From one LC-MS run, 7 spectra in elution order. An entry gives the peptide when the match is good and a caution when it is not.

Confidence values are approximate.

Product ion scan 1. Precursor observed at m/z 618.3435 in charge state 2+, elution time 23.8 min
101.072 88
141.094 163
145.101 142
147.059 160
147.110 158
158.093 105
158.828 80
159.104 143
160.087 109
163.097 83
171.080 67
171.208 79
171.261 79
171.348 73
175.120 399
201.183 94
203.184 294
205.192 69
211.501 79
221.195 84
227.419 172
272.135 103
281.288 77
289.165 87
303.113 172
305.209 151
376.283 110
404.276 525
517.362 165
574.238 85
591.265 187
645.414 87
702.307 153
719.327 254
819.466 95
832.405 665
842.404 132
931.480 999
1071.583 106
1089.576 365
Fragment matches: immonium Q at 101.072; y1-17 at 158.093; y1 at 175.120; y2-17 at 272.135; y2 at 289.165; int. QC(+71.04) at 303.113; cleaved tag at 305.209; a1 at 376.283; b1 at 404.276; b2 at 517.362; y4-17 at 574.238; y4 at 591.265; b3 at 645.414; y5-17 at 702.307; y5 at 719.327; b4 at 819.466; y6 at 832.405
Candidate peptides:
* (+304.21)-VIQC(+71.04)QNR - 0.90

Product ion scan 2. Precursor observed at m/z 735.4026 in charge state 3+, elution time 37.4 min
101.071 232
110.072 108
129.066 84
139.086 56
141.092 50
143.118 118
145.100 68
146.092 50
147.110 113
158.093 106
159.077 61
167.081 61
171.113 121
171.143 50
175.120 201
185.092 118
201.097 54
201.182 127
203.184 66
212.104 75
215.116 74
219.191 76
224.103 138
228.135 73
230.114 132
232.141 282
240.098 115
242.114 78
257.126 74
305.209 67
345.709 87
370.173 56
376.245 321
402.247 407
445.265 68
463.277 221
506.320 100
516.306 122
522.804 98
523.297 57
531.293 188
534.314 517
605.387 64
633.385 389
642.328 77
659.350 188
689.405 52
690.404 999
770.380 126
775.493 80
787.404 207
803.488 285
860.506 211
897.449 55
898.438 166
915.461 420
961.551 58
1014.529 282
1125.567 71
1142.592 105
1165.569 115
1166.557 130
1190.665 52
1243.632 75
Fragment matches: immonium Q at 101.071; int. AV-28 at 143.118; y1-17 at 158.093; int. SA at 159.077; int. AV at 171.113; y1 at 175.120; int. TQ-18 at 212.104; y2-17 at 215.116; int. QV at 228.135; int. TQ at 230.114; y2 at 232.141; int. QQ at 257.126; cleaved tag at 305.209; b1 at 376.245; y4 at 402.247; b2-18 at 445.265; b2 at 463.277; a3 at 506.320; b3-18 at 516.306; y5 at 531.293; b3 at 534.314; a4 at 605.387; b4 at 633.385; y6-17 at 642.328; y6 at 659.350; b5 at 690.404; y7-17 at 770.380; a6 at 775.493; y7 at 787.404; b6 at 803.488; b7 at 860.506; y8-18 at 897.449; y8-17 at 898.438; y8 at 915.461; b8 at 961.551; y9 at 1014.529; y10-17 at 1125.567; y10 at 1142.592; b10 at 1190.665; y11 at 1243.632
Candidate peptides:
* (+304.21)-ASAVGIGTTQVQQQEGLGR - 0.99

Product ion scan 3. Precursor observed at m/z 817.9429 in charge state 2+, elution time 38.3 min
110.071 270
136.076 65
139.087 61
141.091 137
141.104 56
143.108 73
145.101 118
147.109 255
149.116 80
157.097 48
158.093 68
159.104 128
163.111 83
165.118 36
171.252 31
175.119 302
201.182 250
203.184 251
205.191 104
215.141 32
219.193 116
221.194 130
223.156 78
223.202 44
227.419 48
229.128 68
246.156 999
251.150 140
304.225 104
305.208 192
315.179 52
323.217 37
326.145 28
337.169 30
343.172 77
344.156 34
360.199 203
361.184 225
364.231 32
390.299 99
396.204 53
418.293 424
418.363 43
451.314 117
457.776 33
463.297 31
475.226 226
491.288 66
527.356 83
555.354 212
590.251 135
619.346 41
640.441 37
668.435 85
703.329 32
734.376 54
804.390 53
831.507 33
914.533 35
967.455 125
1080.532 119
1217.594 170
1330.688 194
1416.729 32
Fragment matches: immonium H at 110.071; immonium Y at 136.076; y1-17 at 158.093; y1 at 175.119; int. TL at 215.141; int. HL-28 at 223.156; y2-17 at 229.128; y2 at 246.156; int. HL at 251.150; y6-18^2 at 343.172; y3-17 at 344.156; y3 at 361.184; a1 at 390.299; b1 at 418.293; b5-18^2 at 457.776; y8-18^2 at 475.226; int. LYTL at 491.288; a2 at 527.356; b2 at 555.354; y5 at 590.251; a3 at 640.441; b3 at 668.435; y6 at 703.329; y7 at 804.390; b4 at 831.507; b5-18 at 914.533; y8 at 967.455; y9 at 1080.532; y10 at 1217.594
Candidate peptides:
* (+304.21)-IHLYTLNDN(+0.98)AR - 0.60
* (+304.21)-IHLYTLN(+0.98)DNAR - 0.40
The peaks do not settle the modification site.

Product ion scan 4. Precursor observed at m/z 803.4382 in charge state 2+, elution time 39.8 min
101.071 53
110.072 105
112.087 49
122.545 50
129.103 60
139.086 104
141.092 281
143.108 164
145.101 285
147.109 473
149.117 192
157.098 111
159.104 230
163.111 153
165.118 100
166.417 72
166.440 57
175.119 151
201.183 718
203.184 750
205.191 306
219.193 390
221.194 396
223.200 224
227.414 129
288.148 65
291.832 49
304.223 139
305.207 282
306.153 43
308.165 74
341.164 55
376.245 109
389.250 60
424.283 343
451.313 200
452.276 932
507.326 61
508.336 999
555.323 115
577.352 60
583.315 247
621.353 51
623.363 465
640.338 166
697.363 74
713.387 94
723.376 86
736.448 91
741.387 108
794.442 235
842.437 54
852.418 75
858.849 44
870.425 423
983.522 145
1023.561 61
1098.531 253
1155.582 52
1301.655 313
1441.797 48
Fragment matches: a1 at 424.283; y1 at 451.313; b1 at 452.276; y2 at 508.336; a2 at 555.323; b2 at 583.315; y3 at 623.363; b3 at 640.338; a4 at 713.387; b4-18 at 723.376; y4 at 736.448; b4 at 741.387; parent-18^2 at 794.442; a5 at 842.437; b5-18 at 852.418; b5 at 870.425; b6 at 983.522; y7 at 1023.561; b7 at 1098.531; b8 at 1155.582
Candidate peptides:
* (+304.21)-FMGTELN(+0.98)GK(+304.21) - 0.99

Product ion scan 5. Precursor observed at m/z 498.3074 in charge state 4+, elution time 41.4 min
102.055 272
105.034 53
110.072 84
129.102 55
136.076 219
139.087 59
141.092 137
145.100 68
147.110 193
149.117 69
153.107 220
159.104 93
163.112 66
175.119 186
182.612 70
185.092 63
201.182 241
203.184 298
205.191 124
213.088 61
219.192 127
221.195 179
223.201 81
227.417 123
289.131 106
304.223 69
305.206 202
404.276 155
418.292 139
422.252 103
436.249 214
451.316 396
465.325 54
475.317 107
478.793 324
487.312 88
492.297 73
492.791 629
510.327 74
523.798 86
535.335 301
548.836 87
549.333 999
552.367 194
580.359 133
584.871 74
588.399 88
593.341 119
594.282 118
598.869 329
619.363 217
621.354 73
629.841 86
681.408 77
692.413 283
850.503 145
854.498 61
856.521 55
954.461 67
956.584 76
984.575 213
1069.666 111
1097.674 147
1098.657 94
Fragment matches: immonium E at 102.055; b5^2 at 436.249; y1 at 451.316; b6^2 at 492.791; int. PSLLV at 510.327; y2-17 at 535.335; b7^2 at 549.333; y2 at 552.367; b8^2 at 598.869; y3 at 681.408; y10-17^2 at 692.413; a6 at 956.584; b6 at 984.575
Candidate peptides:
* (+304.21)-ERPPSLLVIETK(+304.21) - 0.99

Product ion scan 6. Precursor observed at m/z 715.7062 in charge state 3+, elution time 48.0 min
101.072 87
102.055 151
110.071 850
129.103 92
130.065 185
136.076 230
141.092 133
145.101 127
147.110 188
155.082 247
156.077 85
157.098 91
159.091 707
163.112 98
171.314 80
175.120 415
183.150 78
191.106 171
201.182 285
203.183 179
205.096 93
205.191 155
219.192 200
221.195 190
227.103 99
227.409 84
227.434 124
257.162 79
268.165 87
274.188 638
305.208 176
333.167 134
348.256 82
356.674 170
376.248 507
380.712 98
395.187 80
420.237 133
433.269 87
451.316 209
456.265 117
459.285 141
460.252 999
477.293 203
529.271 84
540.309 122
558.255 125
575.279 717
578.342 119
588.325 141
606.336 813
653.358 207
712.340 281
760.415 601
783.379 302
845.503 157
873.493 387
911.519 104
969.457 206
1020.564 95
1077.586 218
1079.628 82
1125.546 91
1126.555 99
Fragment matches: immonium E at 102.055; immonium H at 110.071; int. GV-28 at 129.103; int. PG at 155.082; int. GV at 157.098; immonium W at 159.091; y1 at 175.120; int. FG at 205.096; int. EP at 227.103; y2-17 at 257.162; int. PGL at 268.165; y2 at 274.188; a1 at 348.256; y6^2 at 356.674; b1 at 376.248; b2-18 at 459.285; y4 at 460.252; b2 at 477.293; y5-17 at 558.255; y5 at 575.279; a3 at 578.342; b3-18 at 588.325; b3 at 606.336; y6 at 712.340; b5 at 760.415; y7 at 783.379; a6 at 845.503; b6 at 873.493; y8 at 969.457; b7 at 1020.564; b8 at 1077.586; y10 at 1125.546; y10+i at 1126.555
Candidate peptides:
* (+304.21)-ATEPGLFGVWAHN(+0.98)GEVR - 0.99

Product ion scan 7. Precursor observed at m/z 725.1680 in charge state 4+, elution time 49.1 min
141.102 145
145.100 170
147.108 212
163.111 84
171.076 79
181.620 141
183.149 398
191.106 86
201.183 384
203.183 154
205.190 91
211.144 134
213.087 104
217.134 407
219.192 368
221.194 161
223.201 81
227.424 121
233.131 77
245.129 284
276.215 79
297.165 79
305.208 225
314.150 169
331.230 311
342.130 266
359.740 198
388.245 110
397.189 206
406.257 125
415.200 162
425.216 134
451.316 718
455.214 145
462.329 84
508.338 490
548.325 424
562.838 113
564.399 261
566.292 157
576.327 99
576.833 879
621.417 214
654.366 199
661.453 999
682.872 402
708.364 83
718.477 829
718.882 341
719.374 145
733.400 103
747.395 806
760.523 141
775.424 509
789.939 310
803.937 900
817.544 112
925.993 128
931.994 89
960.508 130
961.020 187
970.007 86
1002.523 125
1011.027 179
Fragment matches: y3^2 at 331.230; b1 at 406.257; y1 at 451.316; b4^2 at 548.325; y2 at 564.399; b2 at 566.292; y3 at 661.453; b6^2 at 682.872; b7^2 at 747.395; y4 at 760.523; b8^2 at 803.937; b10^2 at 925.993; b11-18^2 at 960.508; b12-18^2 at 1011.027
Candidate peptides:
* (+304.21)-TC(+57.02)PK(+304.21)PD(+57.02)ELPFSTVVPLK(+304.21) - 0.45
* (+304.21)-TC(+57.02)PK(+304.21)PDE(+57.02)LPFSTVVPLK(+304.21) - 0.25
The peaks do not settle the modification site.

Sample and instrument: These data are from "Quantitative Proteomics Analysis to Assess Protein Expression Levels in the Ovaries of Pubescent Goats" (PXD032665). The sample was obtained from Capra hircus. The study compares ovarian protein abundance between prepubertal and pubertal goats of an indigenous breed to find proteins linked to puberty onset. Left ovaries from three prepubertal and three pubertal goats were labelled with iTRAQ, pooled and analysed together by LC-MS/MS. Sample details: strain: Anhui white goat; material: ovary; itraq mix: prepubertal and pubertal ovaries. The sample was digested using trypsin. The peptides were measured on Q Exactive HF.